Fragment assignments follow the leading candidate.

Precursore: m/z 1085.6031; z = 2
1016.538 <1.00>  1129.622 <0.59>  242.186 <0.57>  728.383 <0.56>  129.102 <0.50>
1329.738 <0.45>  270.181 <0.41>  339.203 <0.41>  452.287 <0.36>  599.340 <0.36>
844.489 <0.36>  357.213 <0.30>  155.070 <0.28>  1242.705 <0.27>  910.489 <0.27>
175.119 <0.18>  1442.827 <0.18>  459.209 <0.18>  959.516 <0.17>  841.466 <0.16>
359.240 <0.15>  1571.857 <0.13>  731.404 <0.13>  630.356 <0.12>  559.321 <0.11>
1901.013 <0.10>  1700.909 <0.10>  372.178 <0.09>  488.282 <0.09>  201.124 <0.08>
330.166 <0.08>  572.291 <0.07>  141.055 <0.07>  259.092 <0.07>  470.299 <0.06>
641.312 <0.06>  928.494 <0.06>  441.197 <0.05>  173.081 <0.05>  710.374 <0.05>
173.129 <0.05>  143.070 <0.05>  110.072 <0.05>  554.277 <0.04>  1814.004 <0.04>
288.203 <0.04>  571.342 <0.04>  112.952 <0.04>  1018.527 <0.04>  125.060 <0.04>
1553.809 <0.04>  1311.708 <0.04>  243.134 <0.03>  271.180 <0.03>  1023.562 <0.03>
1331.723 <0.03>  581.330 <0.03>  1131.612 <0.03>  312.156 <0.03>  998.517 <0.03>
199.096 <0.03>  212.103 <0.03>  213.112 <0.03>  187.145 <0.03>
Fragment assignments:
1016.54: y10+
1129.62: y11+
242.19: a2+
728.38: b6+
129.10: a1+
1329.74: y13+
270.18: b2+
339.20: b3-H2O+
452.29: b4-H2O+
599.34: b5+
844.49: y8+
357.21: b3+
1242.71: y12+
910.49: b8-H2O+
175.12: y1+
1442.83: y14+
459.21: internal-SLEE
959.52: y9+
841.47: b7+
359.24: y3+
1571.86: y15+
731.40: y7+
630.36: y6+
559.32: y5+
1901.01: y18+
1700.91: y16+
372.18: internal-LEE
488.28: y4+
201.12: internal-LS
330.17: internal-SLE
259.09: internal-EE
470.30: b4+
928.49: b8+
710.37: b6-H2O+
173.13: internal-LS-CO
1814.00: y17+
288.20: y2+
571.34: a5+
243.13: internal-LE
581.33: b5-H2O+
312.16: internal-SLE-H2O
Best hit: (cam)-VLSLEELSLLGDLTAAEALR, probability 75%

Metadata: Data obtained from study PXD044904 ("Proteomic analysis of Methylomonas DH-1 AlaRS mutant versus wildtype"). Species: Methylomonas sp. The sample: strain: DH-1; material: cells; medium: nitrate mineral salts medium with 20% methane. Proteins were cut into peptides with trypsin. The spectra come from Q Exactive Plus, and fragmentation was by HCD.